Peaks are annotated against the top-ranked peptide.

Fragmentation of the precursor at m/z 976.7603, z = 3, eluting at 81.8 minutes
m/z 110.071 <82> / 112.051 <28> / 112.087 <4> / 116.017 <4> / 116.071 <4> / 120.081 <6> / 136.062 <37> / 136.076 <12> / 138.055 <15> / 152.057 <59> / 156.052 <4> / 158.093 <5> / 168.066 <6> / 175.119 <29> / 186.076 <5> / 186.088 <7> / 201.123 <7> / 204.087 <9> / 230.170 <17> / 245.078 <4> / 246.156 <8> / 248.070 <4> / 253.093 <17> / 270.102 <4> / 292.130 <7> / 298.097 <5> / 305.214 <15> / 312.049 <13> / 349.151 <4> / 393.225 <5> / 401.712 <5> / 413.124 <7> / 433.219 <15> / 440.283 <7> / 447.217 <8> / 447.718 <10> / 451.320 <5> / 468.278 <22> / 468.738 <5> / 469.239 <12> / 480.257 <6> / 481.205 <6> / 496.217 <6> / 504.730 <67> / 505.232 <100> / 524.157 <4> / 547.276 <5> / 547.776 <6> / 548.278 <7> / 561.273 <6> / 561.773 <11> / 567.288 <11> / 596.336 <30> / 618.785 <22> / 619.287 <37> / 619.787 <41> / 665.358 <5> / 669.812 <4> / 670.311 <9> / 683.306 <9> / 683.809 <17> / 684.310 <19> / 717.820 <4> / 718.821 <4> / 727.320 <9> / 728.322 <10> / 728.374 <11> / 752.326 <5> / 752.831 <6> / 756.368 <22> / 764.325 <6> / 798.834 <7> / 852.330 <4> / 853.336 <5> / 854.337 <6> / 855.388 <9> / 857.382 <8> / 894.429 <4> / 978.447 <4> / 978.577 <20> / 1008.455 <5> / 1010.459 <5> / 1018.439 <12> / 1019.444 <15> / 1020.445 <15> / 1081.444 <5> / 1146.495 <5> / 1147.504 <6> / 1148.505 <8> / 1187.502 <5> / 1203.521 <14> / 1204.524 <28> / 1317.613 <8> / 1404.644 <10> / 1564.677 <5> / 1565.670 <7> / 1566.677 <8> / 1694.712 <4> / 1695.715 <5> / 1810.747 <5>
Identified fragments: 110.071 [imm. H]; 112.087 [imm. R-17]; 120.081 [imm. F]; 136.076 [imm. Y]; 158.093 [y1-17]; 175.119 [y1]; 246.156 [y2]; 305.214 [tag ion]; 349.151 [internal GQY]; 393.225 [y3]; 413.124 [internal C(cam)HD]; 440.283 [a1]; 447.217 [b4(2+)]; 468.278 [b1]; 480.257 [y4]; 481.205 [internal HDID]; 496.217 [b5-17(2+)]; 504.730 [b5(2+)]; 561.273 [b6(2+)]; 567.288 [y5]; 596.336 [b2]; 618.785 [b7(2+)]; 683.306 [b8(2+)]; 727.320 [y6]; 728.374 [a3]; 756.368 [b3]; 1008.455 [b5]; 1018.439 [y8]; 1019.444 [y8 iso1]; 1020.445 [y8 iso2]; 1146.495 [y9]; 1147.504 [y9 iso1]; 1148.505 [y9 iso2]; 1203.521 [y10]
ID: (tmtpro)-YQC(cam)HDIDEC(cam)SLGQYQC(cam)SSFAR
Chance of being right: 99%
Next best: none in contention
Modifications: a TMTpro tag on the N-terminus, carbamidomethylation on C3, carbamidomethylation on C9 and carbamidomethylation on C16 | Share of listed intensity explained: 39% | Cleavages seen: 17 of 20 | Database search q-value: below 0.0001 | Species: Homo sapiens | Residues whose order the peaks leave open: C9-L11, Y14-Q15

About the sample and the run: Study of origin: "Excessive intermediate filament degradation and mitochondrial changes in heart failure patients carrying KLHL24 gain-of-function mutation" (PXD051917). The sample comes from Homo sapiens. Enzymatic digestion was performed using trypsin. Fragmentation: HCD; instrument: Orbitrap Exploris 480.